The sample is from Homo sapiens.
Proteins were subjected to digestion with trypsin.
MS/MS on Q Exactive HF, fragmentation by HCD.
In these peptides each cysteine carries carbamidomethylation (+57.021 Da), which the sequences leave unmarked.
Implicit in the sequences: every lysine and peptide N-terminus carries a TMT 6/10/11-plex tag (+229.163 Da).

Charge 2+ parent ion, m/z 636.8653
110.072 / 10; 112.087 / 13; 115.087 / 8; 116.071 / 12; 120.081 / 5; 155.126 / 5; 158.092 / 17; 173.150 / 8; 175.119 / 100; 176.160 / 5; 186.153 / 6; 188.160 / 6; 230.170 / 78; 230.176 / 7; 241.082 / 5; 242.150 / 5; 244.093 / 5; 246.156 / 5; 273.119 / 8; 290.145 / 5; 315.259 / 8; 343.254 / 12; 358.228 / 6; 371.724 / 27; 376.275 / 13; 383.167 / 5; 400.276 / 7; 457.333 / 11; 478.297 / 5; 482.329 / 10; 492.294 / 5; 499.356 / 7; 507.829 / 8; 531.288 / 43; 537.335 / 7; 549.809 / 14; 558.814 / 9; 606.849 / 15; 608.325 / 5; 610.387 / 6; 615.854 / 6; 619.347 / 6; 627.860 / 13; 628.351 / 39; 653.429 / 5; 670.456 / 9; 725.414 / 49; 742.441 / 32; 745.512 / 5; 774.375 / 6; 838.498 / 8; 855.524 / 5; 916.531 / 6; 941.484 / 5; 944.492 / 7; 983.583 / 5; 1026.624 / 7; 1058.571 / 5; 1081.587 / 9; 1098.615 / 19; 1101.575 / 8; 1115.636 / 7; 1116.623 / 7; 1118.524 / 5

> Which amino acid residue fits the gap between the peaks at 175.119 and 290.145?
Spacing 115.026 -> aspartate (D), residue mass 115.027.

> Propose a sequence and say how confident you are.
- LRQDLQDR - 0.99

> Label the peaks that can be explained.
* 112.087 = immonium R-NH3
* 158.092 = y1-NH3
* 175.119 = y1
* 230.170 = whole tag
* 242.150 = LQ internal
* 244.093 = QD internal
* 273.119 = y2-NH3
* 290.145 = y2
* 315.259 = a1
* 343.254 = b1
* 371.724 = b4++
* 482.329 = b2-NH3
* 492.294 = b6++
* 499.356 = b2
* 531.288 = y4
* 549.809 = b7++
* 610.387 = b3-NH3
* 627.860 = precursor-H2O++
* 628.351 = precursor-NH3++
* 725.414 = b4-NH3
* 742.441 = b4
* 774.375 = y6
* 838.498 = b5-NH3
* 855.524 = b5
* 983.583 = b6
* 1081.587 = b7-NH3
* 1098.615 = b7

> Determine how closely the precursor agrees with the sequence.
Calc. m/z 636.8647, error +0.9 ppm.

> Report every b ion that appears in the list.
b1, b2, b4, b5, b6 and b7.

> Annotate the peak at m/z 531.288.
The peak at m/z 531.288 comes from y4, that is, the last 4 residues (LQDR), charge 1+.

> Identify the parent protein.
Nucleoprotein TPR (TPR, P12270), residues 1528 to 1535.